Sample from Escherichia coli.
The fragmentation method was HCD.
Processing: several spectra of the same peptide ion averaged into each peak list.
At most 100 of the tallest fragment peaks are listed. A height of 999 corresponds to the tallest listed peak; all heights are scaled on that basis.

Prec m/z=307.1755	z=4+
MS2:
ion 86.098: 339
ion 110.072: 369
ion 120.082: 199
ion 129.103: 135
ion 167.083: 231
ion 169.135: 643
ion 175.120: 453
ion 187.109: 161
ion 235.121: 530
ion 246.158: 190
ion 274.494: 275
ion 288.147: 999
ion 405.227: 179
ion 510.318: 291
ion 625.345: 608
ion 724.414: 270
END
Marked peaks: 175.120 is y1 +R, 510.318 is y4 +VVH, 625.345 is y5 +D, 724.414 is y6 +V, 274.494 is y7^3 +P, 235.121 is b2 +HP, 405.227 is b4 +AV, 288.147 is b3-H2O, 110.072 is imm(H)
Assignment: HPAVPVDVVHR
ID confidence: 99%
Other contenders: n/a
Mods: none | Molecular formula: C55H88N18O14 | Calculated mass: 1224.6727 Da | Bonds covered: 6 of 10 | Protein: FKBP-type 22 kDa peptidyl-prolyl cis-trans isomerase (fklB, P0A9L3) | Order taken from the database: H1-P2, A3-V4, V8-H10